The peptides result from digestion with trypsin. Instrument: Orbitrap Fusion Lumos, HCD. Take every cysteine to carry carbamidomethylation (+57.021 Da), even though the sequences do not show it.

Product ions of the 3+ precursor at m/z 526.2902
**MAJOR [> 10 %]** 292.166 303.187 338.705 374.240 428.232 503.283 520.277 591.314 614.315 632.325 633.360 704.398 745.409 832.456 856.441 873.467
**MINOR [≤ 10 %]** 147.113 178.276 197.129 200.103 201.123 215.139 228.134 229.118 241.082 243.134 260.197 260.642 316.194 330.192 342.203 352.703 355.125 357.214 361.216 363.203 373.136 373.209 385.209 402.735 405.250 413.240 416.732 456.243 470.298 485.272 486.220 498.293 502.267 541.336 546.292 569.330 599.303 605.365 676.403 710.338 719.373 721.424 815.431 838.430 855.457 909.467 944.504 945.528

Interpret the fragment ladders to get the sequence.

The neutral mass calculated from the precursor m/z 526.2902 and charge 3+ is 1575.849 Da.

The y ladder begins at 19.018 (water plus a proton) and is read from the C-terminus:
y1 147.113: +128.095 = K
y2 260.197: +113.084 = L/I
y3 374.240: +114.043 = N
y4 503.283: +129.043 = E
y5 632.325: +129.042 = E
y6 745.409: +113.084 = L/I
y7 873.467: +128.058 = Q
y8 944.504: +71.037 = A
Difference between MH+ and the last y ion: 632.35 = an open gap

From the N-terminus, the b series, with one proton (1.007) as its origin:
b2 292.166: +291.159 = maybe K + Y; order not shown
b3 405.250: +113.084 = L/I
b4 520.277: +115.027 = D
b5 633.360: +113.083 = L/I
b6 704.398: +71.038 = A
b7 832.456: +128.058 = Q

These steps get as far as <gap 291.159>LDLAQLEENLK, leaving the gaps open. I and L are not distinguished.

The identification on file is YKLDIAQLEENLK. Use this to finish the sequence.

291.159: YK, 291.158 by calculation
Its calculated mass is 1575.851 Da, and the precursor gives 1575.849.

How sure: secure, 99%
Peak annotations: 745.41 is y6 | 632.33 is y5 | 856.44 is y7-NH3 | 633.36 is b5 | 704.40 is b6 | 503.28 is y4 | 832.46 is b7 | 520.28 is b4 | 873.47 is y7 | 428.23 is y7-H2O++ | 614.32 is y5-H2O | 374.24 is y3 | 292.17 is b2 | 373.21 is y6++ | 355.13 is internal EEN-H2O | 485.27 is y4-H2O | 200.10 is internal AQ | 147.11 is y1 | 373.14 is internal EEN | 260.20 is y2 | 855.46 is y7-H2O | 605.37 is a5 | 357.21 is y3-NH3 | 486.22 is internal LEEN | 470.30 is internal KLDI | 243.13 is internal LE | 352.70 is b6++ | 676.40 is a6 | 413.24 is internal LDIA | 229.12 is internal LD | 342.20 is internal LDI | 416.73 is b7++ | 944.50 is y8 | 815.43 is b7-NH3 | 260.64 is b4++ | 215.14 is internal LE-CO | 405.25 is b3 | 201.12 is internal LD-CO | 228.13 is internal NL | 502.27 is b4-H2O